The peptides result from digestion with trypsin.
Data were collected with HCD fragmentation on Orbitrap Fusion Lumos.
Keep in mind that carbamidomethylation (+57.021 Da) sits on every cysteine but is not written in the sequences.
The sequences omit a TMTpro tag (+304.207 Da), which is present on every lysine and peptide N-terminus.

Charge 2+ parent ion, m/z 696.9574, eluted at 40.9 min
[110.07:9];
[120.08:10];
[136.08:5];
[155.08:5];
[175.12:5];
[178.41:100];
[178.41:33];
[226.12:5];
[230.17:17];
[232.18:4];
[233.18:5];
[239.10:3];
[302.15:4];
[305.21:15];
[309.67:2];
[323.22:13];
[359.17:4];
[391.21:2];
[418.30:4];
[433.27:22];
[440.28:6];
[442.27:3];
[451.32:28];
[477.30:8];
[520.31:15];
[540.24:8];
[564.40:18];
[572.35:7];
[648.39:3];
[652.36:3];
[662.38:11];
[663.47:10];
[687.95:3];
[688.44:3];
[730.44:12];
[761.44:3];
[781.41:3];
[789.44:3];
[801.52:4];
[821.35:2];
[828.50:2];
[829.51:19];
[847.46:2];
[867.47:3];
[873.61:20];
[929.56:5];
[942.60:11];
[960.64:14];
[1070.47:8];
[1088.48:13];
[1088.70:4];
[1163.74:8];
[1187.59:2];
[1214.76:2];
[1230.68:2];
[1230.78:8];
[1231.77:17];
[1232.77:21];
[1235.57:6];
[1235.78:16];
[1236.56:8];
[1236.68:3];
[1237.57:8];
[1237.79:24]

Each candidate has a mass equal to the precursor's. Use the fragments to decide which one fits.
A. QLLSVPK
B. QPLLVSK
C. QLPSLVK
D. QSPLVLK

Which one? D, QSPLVLK. b and y ions matched in the spectrum: 4 for A, 4 for B, 6 for C and 10 for D.

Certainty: 95%
Annotation:
451.32: y1
564.40: y2
663.47: y3
873.61: y5
960.64: y6
433.27: b1
520.31: b2
730.44: b4
829.51: b5
942.60: b6
801.52: a5
687.95: prec-18^2
688.44: prec-17^2
305.21: tag ion